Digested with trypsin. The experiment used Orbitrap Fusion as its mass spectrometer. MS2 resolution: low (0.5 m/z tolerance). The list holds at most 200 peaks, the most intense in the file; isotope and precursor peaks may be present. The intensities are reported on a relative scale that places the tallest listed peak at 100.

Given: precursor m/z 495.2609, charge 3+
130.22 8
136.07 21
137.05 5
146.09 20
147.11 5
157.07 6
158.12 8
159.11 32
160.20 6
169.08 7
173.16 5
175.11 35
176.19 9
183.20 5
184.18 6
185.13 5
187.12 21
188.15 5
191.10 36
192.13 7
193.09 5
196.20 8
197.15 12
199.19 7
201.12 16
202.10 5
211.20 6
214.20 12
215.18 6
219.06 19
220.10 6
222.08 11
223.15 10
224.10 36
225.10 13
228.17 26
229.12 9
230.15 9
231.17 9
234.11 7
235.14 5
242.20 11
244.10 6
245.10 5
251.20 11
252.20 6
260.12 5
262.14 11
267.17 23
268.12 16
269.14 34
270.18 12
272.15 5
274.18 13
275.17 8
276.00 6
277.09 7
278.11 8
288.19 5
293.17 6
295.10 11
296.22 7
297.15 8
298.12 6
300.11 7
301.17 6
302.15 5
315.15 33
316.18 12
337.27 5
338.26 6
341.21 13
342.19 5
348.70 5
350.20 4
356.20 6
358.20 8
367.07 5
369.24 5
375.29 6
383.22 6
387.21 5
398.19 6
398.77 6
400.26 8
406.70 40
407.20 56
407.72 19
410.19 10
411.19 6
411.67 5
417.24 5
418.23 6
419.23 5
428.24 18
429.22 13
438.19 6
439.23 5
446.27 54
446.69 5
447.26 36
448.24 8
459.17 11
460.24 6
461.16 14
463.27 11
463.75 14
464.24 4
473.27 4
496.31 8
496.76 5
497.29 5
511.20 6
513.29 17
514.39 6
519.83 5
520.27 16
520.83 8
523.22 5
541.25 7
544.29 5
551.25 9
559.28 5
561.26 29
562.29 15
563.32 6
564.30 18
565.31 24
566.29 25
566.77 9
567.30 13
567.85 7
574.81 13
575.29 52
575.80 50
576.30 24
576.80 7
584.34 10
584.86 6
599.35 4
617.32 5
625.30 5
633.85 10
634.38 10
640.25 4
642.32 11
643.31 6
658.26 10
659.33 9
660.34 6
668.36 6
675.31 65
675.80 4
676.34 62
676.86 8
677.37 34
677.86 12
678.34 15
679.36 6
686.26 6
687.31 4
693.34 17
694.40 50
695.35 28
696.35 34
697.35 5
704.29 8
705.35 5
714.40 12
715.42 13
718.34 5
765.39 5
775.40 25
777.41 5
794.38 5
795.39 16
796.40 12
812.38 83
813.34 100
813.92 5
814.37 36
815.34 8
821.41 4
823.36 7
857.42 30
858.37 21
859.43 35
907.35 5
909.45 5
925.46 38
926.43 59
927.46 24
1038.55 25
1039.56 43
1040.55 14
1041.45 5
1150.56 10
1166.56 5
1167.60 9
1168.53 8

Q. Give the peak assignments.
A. 175.11: y1 +R | 262.14: y2 +S | 375.29: y3 +L | 446.27: y4 +A | 561.26: y5 +D | 675.31: y6 +N | 812.38: y7 +H | 407.20: y7(2+) | 925.46: y8 +L | 463.27: y8(2+) | 1166.56: y10 +QL | 676.86: y12(2+) +SV | 219.06: b2 +MS | 559.28: b5 +VQL | 244.10: y2-18 | 358.20: y3-17 | 300.11: b3-18 | 541.25: b5-18 | 191.10: a2 | 428.24: y4-18 or b4-18 | 1038.55: y9 or b9

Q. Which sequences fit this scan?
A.
1) MSVQLLHNDALSR: 99%